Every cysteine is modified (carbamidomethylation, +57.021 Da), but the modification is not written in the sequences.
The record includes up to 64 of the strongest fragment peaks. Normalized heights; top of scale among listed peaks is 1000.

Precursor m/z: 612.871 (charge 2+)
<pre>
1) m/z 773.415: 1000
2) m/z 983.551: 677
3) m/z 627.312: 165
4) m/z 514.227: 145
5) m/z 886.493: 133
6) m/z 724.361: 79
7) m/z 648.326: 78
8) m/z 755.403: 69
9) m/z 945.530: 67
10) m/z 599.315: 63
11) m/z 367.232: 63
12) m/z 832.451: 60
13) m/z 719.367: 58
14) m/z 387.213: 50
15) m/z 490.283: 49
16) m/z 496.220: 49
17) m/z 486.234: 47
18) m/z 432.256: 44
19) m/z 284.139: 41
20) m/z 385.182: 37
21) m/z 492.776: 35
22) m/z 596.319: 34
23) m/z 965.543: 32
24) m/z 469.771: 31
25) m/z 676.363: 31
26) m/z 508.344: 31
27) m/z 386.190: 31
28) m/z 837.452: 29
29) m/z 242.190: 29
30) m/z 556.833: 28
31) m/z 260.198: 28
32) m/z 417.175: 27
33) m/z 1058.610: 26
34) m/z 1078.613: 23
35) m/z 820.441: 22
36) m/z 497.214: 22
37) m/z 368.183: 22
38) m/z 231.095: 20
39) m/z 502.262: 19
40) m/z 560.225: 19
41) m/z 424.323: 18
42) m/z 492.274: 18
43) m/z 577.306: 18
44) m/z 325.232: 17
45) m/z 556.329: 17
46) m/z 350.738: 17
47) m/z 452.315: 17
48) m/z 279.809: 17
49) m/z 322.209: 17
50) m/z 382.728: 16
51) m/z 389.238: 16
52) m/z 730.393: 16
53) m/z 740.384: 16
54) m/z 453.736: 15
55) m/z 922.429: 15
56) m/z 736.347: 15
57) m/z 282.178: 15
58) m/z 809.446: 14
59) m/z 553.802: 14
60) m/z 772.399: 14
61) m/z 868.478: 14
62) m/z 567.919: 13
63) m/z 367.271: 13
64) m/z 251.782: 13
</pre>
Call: LKPIPWTELK
Chance of being right: 0.99
Calculated monoisotopic mass: 1223.7278 Da; Intensity explained: 71%; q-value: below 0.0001; Protein: NACHT, LRR and PYD domains-containing protein 9 (NLRP9, Q288C4); Organism: Bos taurus; Precursor neutral mass: 1223.727 Da; Stretches of unproven order: none
Assigned peaks: internal TE at 231.095, b2 at 242.190, y2 at 260.198, internal PW at 284.139, b3-NH3 at 322.209, internal PWT at 385.182, y6++ at 387.213, y3 at 389.238, internal WTE at 417.175, a4 at 424.323, b4 at 452.315, y4 at 490.283, y8++ at 492.274, internal PWTE at 514.227, y9++ at 556.329, internal PWTEL at 627.312, y5 at 676.363, internal PIPWTE at 724.361, y6-H2O at 755.403, y6 at 773.415, y7-H2O at 868.478, y7 at 886.493, b8 at 965.543, y8 at 983.551, b9 at 1078.613
Probably mixed in: APILIATDVASR (2+, m/z 613.86): b3 at 282.178, y4 at 432.256, b5 at 508.344, y6 at 648.326, y7 at 719.367, y8 at 832.451, y9 at 945.530, y10 at 1058.610

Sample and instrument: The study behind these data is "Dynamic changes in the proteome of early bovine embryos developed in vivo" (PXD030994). Sample source (organism): Bos taurus. Protease used: trypsin. Measured on timsTOF Pro.